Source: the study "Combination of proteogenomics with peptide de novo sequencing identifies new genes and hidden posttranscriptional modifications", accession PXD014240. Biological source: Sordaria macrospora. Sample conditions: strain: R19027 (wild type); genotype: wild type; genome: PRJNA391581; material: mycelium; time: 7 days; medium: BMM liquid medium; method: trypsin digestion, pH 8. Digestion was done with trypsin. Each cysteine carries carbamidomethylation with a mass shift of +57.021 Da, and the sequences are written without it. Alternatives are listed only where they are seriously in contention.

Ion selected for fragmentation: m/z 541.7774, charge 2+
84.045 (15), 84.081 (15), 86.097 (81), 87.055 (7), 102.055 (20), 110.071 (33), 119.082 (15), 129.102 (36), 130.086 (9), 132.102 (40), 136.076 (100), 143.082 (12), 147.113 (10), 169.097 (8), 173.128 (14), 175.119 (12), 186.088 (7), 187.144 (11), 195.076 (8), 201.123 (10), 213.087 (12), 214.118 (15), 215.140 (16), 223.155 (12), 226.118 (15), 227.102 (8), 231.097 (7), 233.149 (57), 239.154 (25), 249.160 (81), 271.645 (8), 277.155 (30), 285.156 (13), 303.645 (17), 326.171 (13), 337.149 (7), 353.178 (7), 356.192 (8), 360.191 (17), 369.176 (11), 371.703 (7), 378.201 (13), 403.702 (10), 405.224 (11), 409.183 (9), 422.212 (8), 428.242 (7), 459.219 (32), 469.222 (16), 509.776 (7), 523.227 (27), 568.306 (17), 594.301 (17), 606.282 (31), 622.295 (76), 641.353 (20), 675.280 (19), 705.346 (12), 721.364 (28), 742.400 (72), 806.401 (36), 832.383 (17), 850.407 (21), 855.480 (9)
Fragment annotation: 86.097 [immonium L/I]; 110.071 [immonium H]; 136.076 [immonium Y]; 175.119 [y1]; 249.160 [a2]; 271.645 [y4-CH4SO(2+)]; 277.155 [b2]; 303.645 [y4(2+)]; 353.178 [y5(2+)]; 360.191 [b3-H2O]; 371.703 [y6-CH4SO(2+)]; 378.201 [b3]; 403.702 [y6(2+)]; 405.224 [y3-CH4SO]; 469.222 [y3]; 509.776 [p-CH4SO(2+)]; 606.282 [y4]; 641.353 [y5-CH4SO]; 705.346 [y5]; 742.400 [y6-CH4SO]; 806.401 [y6]; 855.480 [y7-CH4SO]
Candidate: YLTVHFM(ox)R (99%)
Elemental formula: C50H75N13O12S
Monoisotopic mass: 1081.5379 Da
Precursor error: +2.2 ppm
Explained intensity: 46%
Bonds covered: 5 of 7
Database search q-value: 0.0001
Organism: Sordaria macrospora
Neutral mass: 1081.540 Da
Order taken from the database: Y1-L2, F6-M7